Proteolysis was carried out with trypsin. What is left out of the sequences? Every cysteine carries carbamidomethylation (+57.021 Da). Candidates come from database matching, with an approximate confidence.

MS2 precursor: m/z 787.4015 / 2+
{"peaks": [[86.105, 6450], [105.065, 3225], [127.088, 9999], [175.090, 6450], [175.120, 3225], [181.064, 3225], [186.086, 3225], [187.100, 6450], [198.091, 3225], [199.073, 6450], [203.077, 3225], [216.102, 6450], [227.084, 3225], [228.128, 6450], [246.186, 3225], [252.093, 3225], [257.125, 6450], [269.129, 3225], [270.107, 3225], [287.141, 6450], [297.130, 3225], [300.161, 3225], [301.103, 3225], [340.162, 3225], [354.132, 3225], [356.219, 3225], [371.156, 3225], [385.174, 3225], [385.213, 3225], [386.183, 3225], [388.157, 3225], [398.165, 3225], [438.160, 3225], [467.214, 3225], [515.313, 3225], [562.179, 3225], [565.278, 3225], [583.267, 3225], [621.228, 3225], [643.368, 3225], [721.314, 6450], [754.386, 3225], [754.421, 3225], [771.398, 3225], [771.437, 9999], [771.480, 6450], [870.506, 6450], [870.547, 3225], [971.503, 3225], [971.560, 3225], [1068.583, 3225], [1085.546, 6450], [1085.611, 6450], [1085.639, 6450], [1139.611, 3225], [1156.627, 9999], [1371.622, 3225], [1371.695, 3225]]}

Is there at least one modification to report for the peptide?
The answer is no.

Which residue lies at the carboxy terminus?
Arginine, R.

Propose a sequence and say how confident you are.
AMSQANTVQQNILR
Confidence: 99%
Next best: -

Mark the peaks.
  175.090 a2
  175.120 y1
  203.077 b2
  515.313 y4
  643.368 y5
  754.421 y6-NH3
  771.437 y6
  870.506 y7
  971.560 y8
  1068.583 y9-NH3
  1085.611 y9
  1139.611 y10-NH3
  1156.627 y10
  1371.695 y12

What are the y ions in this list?
y1, y4, y5, y6, y7, y8, y9, y10 and y12.

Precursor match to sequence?
From the calculated m/z, 787.4094, an error of -10.0 ppm follows.

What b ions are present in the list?
b2.